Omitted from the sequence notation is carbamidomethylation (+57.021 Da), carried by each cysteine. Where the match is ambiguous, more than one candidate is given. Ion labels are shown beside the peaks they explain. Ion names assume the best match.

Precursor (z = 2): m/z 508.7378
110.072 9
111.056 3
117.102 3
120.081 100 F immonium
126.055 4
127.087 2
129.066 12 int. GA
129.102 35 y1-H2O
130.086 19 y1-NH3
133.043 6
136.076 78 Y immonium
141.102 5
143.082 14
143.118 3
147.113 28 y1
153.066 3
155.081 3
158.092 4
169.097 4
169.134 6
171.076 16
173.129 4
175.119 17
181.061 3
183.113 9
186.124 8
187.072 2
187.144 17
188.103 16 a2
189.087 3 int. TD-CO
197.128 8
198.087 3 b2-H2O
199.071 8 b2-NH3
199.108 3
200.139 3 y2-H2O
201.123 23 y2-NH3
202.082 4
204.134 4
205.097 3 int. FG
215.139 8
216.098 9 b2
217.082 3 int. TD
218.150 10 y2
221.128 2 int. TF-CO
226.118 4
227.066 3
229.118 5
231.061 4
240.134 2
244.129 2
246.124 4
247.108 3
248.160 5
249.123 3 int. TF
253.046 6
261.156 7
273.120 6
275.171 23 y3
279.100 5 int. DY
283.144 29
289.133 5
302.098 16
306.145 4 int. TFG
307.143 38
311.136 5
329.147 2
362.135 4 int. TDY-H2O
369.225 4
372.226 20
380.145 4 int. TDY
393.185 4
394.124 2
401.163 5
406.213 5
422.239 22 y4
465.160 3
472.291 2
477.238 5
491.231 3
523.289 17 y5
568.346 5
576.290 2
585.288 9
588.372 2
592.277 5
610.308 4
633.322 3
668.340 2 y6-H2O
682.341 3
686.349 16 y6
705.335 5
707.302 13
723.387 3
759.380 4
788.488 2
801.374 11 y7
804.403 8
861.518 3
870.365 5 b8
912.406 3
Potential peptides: {"NTDYTFGAK": "99%"}
Mods: none
Formula: C45H65N11O16
Mass error: -0.0 ppm
Backbone bonds with an ion: 7 of 8
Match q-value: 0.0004
Neutral mass: 1015.461 Da
Order not fixed by the main ion series: N1-T2

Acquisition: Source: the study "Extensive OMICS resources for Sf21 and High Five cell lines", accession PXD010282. Species in the dataset: Spodoptera frugiperda and Trichoplusia ni. Sample conditions: strain: Sf21; material: cells; extract: tryptic peptides, high pH reversed-phase prefractionated; method: MaxQuant Andromeda peak list, HCD FTMS. Digest: trypsin. Note that fragments of known charge are reported as if singly charged.